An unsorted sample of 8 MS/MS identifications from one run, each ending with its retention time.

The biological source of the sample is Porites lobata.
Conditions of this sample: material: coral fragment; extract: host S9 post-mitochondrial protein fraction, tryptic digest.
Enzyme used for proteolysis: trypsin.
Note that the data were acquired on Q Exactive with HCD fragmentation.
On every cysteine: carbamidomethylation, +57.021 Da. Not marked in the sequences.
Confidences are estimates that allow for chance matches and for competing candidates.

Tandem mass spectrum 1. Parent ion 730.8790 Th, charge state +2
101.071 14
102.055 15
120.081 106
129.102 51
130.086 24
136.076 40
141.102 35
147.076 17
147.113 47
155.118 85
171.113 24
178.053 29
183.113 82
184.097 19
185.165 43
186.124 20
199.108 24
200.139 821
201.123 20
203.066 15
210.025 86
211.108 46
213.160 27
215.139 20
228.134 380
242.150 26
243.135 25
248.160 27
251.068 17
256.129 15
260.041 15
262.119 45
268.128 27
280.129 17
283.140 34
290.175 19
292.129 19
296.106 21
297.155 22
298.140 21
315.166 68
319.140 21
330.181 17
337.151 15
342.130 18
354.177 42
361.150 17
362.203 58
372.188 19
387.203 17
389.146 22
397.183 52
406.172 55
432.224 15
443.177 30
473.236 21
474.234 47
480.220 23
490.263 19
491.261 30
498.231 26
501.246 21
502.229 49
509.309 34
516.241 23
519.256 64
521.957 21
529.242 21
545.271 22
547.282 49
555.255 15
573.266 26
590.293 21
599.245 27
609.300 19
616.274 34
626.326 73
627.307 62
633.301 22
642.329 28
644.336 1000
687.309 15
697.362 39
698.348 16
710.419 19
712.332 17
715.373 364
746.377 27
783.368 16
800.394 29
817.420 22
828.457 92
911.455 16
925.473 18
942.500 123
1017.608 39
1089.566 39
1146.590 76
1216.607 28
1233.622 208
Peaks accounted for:
* 147.11 = y1 +K
* 248.16 = y2 +T
* 362.20 = y3 +N
* 490.26 = y4 +Q
* 547.28 = y5 +G
* 644.34 = y6 +P
* 715.37 = y7 +A
* 828.46 = y8 +L
* 942.50 = y9 +N
* 1089.57 = y10 +F
* 1146.59 = y11 +G
* 1233.62 = y12 +S
* 228.13 = b2 +NI
* 315.17 = b3 +S
* 372.19 = b4 +G
* 519.26 = b5 +F
* 633.30 = b6 +N
* 746.38 = b7 +L
* 817.42 = b8 +A
* 129.10 = y1-H2O
* 130.09 = y1-NH3
* 473.24 = y4-NH3
* 626.33 = y6-H2O
* 627.31 = y6-NH3
* 697.36 = y7-H2O
* 698.35 = y7-NH3
* 925.47 = y9-NH3
* 211.11 = b2-NH3
* 297.16 = b3-H2O
* 298.14 = b3-NH3
* 354.18 = b4-H2O
* 501.25 = b5-H2O
* 502.23 = b5-NH3
* 616.27 = b6-NH3
* 800.39 = b8-NH3
* 200.14 = a2
* 491.26 = a5
* 183.11 = internal-IS-H2O
* 201.12 = internal-IS
* 262.12 = internal-FN
* 283.14 = internal-PGQ
* 292.13 = internal-SGF
* 319.14 = internal-GFN
* 397.18 = internal-PGQN
* 406.17 = internal-SGFN
* 432.22 = internal-GFNL
* 498.23 = internal-PGQNT
* 101.07 = imm(Q)
* 120.08 = imm(F)
Match: NISGFNLAPGQNTK
Confidence: confident
RT: 50.6 min

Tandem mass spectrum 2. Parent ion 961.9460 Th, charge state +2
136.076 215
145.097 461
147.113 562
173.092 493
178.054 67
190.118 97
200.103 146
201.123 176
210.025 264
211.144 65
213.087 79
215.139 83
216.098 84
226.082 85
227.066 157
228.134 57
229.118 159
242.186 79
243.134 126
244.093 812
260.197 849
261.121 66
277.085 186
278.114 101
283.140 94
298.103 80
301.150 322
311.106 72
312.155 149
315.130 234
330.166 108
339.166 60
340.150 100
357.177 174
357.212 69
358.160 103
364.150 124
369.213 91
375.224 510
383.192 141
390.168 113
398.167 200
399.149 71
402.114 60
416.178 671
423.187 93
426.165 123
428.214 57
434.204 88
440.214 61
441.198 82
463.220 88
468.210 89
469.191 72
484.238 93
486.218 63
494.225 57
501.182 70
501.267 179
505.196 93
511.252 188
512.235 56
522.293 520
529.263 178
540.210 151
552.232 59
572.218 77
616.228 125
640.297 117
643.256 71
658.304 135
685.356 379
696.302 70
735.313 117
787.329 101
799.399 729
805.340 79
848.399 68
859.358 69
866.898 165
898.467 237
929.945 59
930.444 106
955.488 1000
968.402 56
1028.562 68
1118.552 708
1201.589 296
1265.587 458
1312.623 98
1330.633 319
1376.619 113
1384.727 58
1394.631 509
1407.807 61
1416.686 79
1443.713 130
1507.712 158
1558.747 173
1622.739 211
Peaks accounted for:
* 147.11 = y1 +K
* 260.20 = y2 +I
* 375.22 = y3 +D
* 522.29 = y4 +F
* 685.36 = y5 +Y
* 799.40 = y6 +N
* 898.47 = y7 +V
* 955.49 = y8 +G
* 1118.55 = y9 +Y
* 1265.59 = y10 +M(ox)
* 1394.63 = y11 +E
* 1507.71 = y12 +L
* 1622.74 = y13 +D
* 173.09 = b2 +TA
* 301.15 = b3 +Q
* 416.18 = b4 +D
* 529.26 = b5 +L
* 658.30 = b6 +E
* 805.34 = b7 +M(ox)
* 968.40 = b8 +Y
* 242.19 = y2-H2O
* 357.21 = y3-H2O
* 1201.59 = y10-CH4SO
* 1330.63 = y11-CH4SO
* 1376.62 = y11-H2O
* 1443.71 = y12-CH4SO
* 1558.75 = y13-CH4SO
* 866.90 = y14-H2O^2+
* 283.14 = b3-H2O
* 398.17 = b4-H2O
* 399.15 = b4-NH3
* 511.25 = b5-H2O
* 512.24 = b5-NH3
* 640.30 = b6-H2O
* 787.33 = b7-H2O
* 145.10 = a2
* 501.27 = a5
* 929.95 = precursor-CH4SO^2+
* 200.10 = internal-AQ
* 201.12 = internal-DL-CO
* 215.14 = internal-LE-CO
* 216.10 = internal-QD-CO
* 229.12 = internal-DL
* 243.13 = internal-LE
* 244.09 = internal-QD
* 277.09 = internal-EM(ox)
* 278.11 = internal-NY
* 311.11 = internal-M(ox)Y
* 315.13 = internal-AQD
* 340.15 = internal-DLE-H2O
* 357.18 = internal-QDL
* 358.16 = internal-DLE
* 390.17 = internal-LEM(ox)
* 426.17 = internal-YFD
* 428.21 = internal-AQDL
* 434.20 = internal-YGVN
* 486.22 = internal-QDLE
* 505.20 = internal-DLEM(ox)
* 540.21 = internal-NYFD
* 136.08 = imm(Y)
* 930.44 = precursor-CH4SO^2+ isotope
Match: TAQDLEM(ox)YGVNYFDIK
Confidence: confident
RT: 71.8 min

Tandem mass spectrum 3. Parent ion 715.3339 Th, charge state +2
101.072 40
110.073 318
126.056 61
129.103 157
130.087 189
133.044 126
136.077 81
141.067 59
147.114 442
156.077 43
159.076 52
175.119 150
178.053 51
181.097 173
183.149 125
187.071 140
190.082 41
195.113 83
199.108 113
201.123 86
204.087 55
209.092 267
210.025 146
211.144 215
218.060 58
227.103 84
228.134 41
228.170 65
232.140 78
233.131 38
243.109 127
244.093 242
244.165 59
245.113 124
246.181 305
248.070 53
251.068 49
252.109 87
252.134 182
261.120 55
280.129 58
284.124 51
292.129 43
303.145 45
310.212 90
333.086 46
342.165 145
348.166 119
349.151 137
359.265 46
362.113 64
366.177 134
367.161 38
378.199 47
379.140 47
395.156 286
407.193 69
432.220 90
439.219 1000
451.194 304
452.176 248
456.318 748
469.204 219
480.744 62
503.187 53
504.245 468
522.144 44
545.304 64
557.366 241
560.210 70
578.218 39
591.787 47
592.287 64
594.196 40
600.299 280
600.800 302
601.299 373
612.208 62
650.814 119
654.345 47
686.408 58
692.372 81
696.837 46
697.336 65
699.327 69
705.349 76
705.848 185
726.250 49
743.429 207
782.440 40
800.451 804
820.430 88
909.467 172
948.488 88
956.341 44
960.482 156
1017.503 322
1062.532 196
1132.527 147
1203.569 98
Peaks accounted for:
* 147.11 = y1 +K
* 246.18 = y2 +V
* 359.27 = y3 +L
* 456.32 = y4 +P
* 557.37 = y5 +T
* 686.41 = y6 +E
* 743.43 = y7 +G
* 800.45 = y8 +G
* 960.48 = y9 +C
* 480.74 = y9^2+
* 1017.50 = y10 +G
* 1132.53 = y11 +D
* 1203.57 = y12 +A
* 650.81 = y13^2+ +P
* 227.10 = b2 +EP
* 129.10 = y1-H2O
* 130.09 = y1-NH3
* 228.17 = y2-H2O
* 782.44 = y8-H2O
* 209.09 = b2-H2O
* 280.13 = b3-H2O
* 395.16 = b4-H2O
* 452.18 = b5-H2O
* 612.21 = b6-H2O
* 726.25 = b8-H2O
* 956.34 = b10-H2O
* 199.11 = a2
* 244.09 = internal-ADG
* 284.12 = internal-PAD
* 310.21 = internal-PLV
* 333.09 = internal-DGC
* 133.04 = imm(C(cam))
Match: EPADGCGGETPLVK
Confidence: confident
Another precursor seems to contribute: CSNCPLGTYSSGK, 2+, precursor 715.81. Ions: b2 248.07, b3 362.11, y4 378.20, b4 522.14, y7 699.33, y9 909.47
RT: 34.5 min

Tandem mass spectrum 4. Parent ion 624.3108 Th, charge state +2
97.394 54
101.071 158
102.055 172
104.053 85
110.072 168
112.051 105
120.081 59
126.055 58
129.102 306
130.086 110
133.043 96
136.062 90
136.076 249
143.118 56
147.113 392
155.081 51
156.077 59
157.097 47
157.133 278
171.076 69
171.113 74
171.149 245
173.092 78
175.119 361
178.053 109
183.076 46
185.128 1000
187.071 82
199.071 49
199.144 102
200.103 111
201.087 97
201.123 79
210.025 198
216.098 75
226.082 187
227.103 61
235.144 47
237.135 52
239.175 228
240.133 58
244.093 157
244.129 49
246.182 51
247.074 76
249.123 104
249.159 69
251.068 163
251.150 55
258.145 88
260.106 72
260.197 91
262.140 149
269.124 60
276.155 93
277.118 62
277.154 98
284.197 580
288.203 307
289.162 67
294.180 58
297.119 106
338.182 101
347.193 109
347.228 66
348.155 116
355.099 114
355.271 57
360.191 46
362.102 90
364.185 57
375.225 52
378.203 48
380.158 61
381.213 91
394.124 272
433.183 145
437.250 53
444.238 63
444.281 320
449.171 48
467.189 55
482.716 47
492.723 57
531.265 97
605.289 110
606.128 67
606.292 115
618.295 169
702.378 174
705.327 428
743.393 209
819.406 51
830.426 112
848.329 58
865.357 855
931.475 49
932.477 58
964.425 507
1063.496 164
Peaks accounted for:
* 175.12 = y1 +R
* 289.16 = y2 +N
* 531.27 = y4 +NQ
* 618.30 = y5 +S
* 705.33 = y6 +S
* 865.36 = y7 +C
* 433.18 = y7^2+
* 964.43 = y8 +V
* 482.72 = y8^2+
* 1063.50 = y9 +V
* 185.13 = b2 +IA
* 284.20 = b3 +V
* 848.33 = y7-NH3
* 157.13 = a2
* 101.07 = imm(Q)
* 133.04 = imm(C(cam))
Match: IAVVCSSNQNR
Confidence: confident
RT: 26.4 min

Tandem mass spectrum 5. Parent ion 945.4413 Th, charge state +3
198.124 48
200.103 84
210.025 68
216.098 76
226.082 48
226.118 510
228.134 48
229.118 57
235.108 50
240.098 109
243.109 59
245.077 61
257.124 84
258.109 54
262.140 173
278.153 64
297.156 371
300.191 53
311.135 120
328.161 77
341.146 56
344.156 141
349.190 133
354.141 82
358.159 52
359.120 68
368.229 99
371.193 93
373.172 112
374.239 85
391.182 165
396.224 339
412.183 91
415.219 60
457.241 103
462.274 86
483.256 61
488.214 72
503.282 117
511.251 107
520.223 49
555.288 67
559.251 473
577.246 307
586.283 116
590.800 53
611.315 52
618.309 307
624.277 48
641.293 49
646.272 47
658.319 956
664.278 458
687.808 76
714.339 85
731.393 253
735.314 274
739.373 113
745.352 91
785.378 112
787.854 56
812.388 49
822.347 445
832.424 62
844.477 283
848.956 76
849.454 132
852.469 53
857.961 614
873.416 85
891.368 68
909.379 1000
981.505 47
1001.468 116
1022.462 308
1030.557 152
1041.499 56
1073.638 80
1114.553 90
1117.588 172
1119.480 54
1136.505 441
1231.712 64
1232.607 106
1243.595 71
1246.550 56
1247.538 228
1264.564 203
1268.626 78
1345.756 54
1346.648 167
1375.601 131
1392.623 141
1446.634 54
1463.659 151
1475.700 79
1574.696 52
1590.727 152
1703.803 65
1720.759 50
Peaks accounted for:
* 262.14 = y2 +DK
* 391.18 = y3 +E
* 520.22 = y4 +E
* 577.25 = y5 +G
* 664.28 = y6 +S
* 735.31 = y7 +A
* 822.35 = y8 +S
* 909.38 = y9 +S
* 1022.46 = y10 +L
* 1136.51 = y11 +N
* 1264.56 = y12 +Q
* 1392.62 = y13 +Q
* 1463.66 = y14 +A
* 1720.76 = y16 +EQ
* 488.21 = b4
* 559.25 = b5 +A
* 658.32 = b6 +V
* 745.35 = b7 +S
* 873.42 = b8 +Q
* 1001.47 = b9 +Q
* 1114.55 = b10 +L
* 1243.60 = b11 +E
* 373.17 = y3-H2O
* 646.27 = y6-H2O
* 891.37 = y9-H2O
* 1119.48 = y11-NH3
* 1246.55 = y12-H2O
* 1247.54 = y12-NH3
* 624.28 = y12-NH3^2+
* 1375.60 = y13-NH3
* 687.81 = y13-H2O^2+
* 1446.63 = y14-NH3
* 1574.70 = y15-NH3
* 787.85 = y15-NH3^2+
* 641.29 = b6-NH3
* 235.11 = a2
* 198.12 = internal-PQ-CO
* 200.10 = internal-QA
* 216.10 = internal-SQ
* 226.12 = internal-PQ
* 228.13 = internal-NL
* 240.10 = internal-EQ-H2O
* 243.11 = internal-QN
* 245.08 = internal-ED
* 257.12 = internal-QQ
* 258.11 = internal-EQ
* 297.16 = internal-PQA
* 328.16 = internal-QAQ
* 341.15 = internal-DPQ
* 344.16 = internal-SQQ
* 371.19 = internal-QLE
* 396.22 = internal-PQAV
* 412.18 = internal-DPQA
* 457.24 = internal-SQQL
* 483.26 = internal-PQAVS
* 611.32 = internal-PQAVSQ
Match: FDPQAVSQQLEQAQQNLSSASGEEDK
Confidence: confident
RT: 73.1 min

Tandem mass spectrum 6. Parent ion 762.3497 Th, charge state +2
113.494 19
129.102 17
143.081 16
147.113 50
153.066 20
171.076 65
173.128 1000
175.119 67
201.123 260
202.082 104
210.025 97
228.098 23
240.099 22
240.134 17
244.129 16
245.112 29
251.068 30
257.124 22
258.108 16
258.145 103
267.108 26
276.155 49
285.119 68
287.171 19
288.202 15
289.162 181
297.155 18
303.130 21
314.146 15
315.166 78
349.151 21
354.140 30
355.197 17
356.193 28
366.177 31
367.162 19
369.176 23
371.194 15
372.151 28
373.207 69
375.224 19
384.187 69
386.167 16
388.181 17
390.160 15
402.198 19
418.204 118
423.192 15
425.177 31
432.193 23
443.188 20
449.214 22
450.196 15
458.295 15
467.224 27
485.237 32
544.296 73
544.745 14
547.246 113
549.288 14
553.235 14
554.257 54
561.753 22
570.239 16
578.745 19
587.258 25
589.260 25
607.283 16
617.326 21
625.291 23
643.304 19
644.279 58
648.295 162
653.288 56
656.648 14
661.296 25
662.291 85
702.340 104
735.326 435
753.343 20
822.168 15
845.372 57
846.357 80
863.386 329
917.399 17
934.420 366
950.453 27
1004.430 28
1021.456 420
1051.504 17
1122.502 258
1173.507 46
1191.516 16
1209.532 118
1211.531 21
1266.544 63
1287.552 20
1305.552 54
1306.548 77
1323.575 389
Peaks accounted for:
* 175.12 = y1 +R
* 289.16 = y2 +N
* 418.20 = y3 +E
* 547.25 = y4 +E
* 648.30 = y5 +T
* 735.33 = y6 +S
* 863.39 = y7 +Q
* 432.19 = y7^2+
* 934.42 = y8 +A
* 1021.46 = y9 +S
* 1122.50 = y10 +T
* 561.75 = y10^2+
* 1209.53 = y11 +S
* 1266.54 = y12 +G
* 1323.58 = y13 +G
* 662.29 = y13^2+
* 201.12 = b2 +SI
* 258.15 = b3 +G
* 315.17 = b4 +G
* 402.20 = b5 +S
* 845.37 = y7-H2O
* 846.36 = y7-NH3
* 423.19 = y7-H2O^2+
* 917.40 = y8-NH3
* 1004.43 = y9-NH3
* 1191.52 = y11-H2O
* 1306.55 = y13-NH3
* 653.29 = y13-H2O^2+
* 240.13 = b3-H2O
* 297.16 = b4-H2O
* 384.19 = b5-H2O
* 485.24 = b6-H2O
* 643.30 = b8-H2O
* 173.13 = a2
* 287.17 = a4
* 753.34 = precursor-H2O^2+
* 202.08 = internal-GGS
* 303.13 = internal-GGST
* 388.18 = internal-TSAQ
Match: SIGGSTSAQSTEENR
Confidence: confident
RT: 21.4 min

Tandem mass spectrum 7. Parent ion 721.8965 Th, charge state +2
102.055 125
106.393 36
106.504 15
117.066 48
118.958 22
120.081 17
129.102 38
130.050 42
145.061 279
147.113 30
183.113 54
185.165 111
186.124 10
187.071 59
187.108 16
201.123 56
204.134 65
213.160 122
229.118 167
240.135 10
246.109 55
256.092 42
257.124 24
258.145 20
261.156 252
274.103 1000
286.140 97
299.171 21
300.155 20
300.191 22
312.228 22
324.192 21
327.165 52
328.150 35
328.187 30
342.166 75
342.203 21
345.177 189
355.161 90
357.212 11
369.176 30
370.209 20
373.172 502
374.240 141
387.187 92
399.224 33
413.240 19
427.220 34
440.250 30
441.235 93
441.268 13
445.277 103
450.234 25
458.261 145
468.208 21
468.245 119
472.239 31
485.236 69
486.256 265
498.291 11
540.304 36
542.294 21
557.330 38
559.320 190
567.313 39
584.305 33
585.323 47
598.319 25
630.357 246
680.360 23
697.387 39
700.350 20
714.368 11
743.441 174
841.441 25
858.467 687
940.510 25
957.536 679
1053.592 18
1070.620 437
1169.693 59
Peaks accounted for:
* 147.11 = y1 +K
* 204.13 = y2 +G
* 261.16 = y3 +G
* 374.24 = y4 +L
* 445.28 = y5 +A
* 559.32 = y6 +N
* 630.36 = y7 +A
* 743.44 = y8 +L
* 858.47 = y9 +D
* 957.54 = y10 +V
* 1070.62 = y11 +L
* 1169.69 = y12 +V
* 145.06 = b2 +SG
* 274.10 = b3 +E
* 373.17 = b4 +V
* 486.26 = b5 +L
* 585.32 = b6 +V
* 700.35 = b7 +D
* 129.10 = y1-H2O
* 186.12 = y2-H2O
* 187.11 = y2-NH3
* 357.21 = y4-NH3
* 542.29 = y6-NH3
* 841.44 = y9-NH3
* 940.51 = y10-NH3
* 1053.59 = y11-NH3
* 256.09 = b3-H2O
* 355.16 = b4-H2O
* 468.25 = b5-H2O
* 567.31 = b6-H2O
* 117.07 = a2
* 246.11 = a3
* 345.18 = a4
* 458.26 = a5
* 557.33 = a6
* 185.17 = internal-VL-CO
* 187.07 = internal-GE
* 201.12 = internal-EV-CO
* 213.16 = internal-VL
* 229.12 = internal-EV
* 257.12 = internal-ANA
* 286.14 = internal-GEV
* 299.17 = internal-LAN
* 300.16 = internal-DLA
* 312.23 = internal-VLV
* 324.19 = internal-EVL-H2O
* 328.19 = internal-LVD
* 342.20 = internal-EVL
* 370.21 = internal-LANA
* 399.22 = internal-GEVL
* 441.27 = internal-EVLV
* 102.06 = imm(E)
Match: SGEVLVDLANALGGK
Confidence: confident
RT: 81.2 min

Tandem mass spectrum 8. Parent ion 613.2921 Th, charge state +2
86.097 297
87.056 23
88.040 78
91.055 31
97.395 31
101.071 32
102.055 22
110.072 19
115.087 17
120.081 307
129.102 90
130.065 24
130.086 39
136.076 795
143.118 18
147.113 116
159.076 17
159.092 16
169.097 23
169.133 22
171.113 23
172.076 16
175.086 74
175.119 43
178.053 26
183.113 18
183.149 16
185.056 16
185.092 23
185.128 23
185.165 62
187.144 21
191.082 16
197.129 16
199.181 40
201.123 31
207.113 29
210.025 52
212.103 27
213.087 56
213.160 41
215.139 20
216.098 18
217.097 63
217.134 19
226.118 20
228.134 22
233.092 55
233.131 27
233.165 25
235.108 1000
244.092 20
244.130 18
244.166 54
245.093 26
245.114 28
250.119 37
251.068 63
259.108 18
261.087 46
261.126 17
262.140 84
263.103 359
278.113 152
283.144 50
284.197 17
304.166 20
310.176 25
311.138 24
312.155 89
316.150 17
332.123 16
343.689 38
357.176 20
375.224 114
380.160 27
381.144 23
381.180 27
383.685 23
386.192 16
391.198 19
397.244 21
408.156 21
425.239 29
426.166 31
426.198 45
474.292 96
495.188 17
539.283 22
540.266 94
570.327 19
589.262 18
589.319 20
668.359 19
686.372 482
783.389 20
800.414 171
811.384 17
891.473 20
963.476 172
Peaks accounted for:
* 147.11 = y1 +K
* 262.14 = y2 +D
* 375.22 = y3 +L
* 474.29 = y4 +V
* 589.32 = y5 +D
* 686.37 = y6 +P
* 343.69 = y6^2+
* 800.41 = y7 +N
* 963.48 = y8 +Y
* 263.10 = b2 +DF
* 426.17 = b3 +Y
* 129.10 = y1-H2O
* 130.09 = y1-NH3
* 244.13 = y2-H2O
* 245.11 = y2-NH3
* 668.36 = y6-H2O
* 783.39 = y7-NH3
* 245.09 = b2-H2O
* 408.16 = b3-H2O
* 88.04 = a1
* 235.11 = a2
* 185.09 = internal-PD-CO
* 185.17 = internal-VL-CO
* 212.10 = internal-NP
* 213.09 = internal-PD
* 213.16 = internal-VL
* 250.12 = internal-YN-CO
* 278.11 = internal-YN
* 283.14 = internal-FY-CO
* 311.14 = internal-FY
* 312.16 = internal-PDV
* 425.24 = internal-PDVL
* 426.20 = internal-NPDV
* 540.27 = internal-PDVLD
* 86.10 = imm(L/I)
* 87.06 = imm(N)
* 120.08 = imm(F)
* 136.08 = imm(Y)
Match: DFYNPDVLDK
Confidence: confident
RT: 56.6 min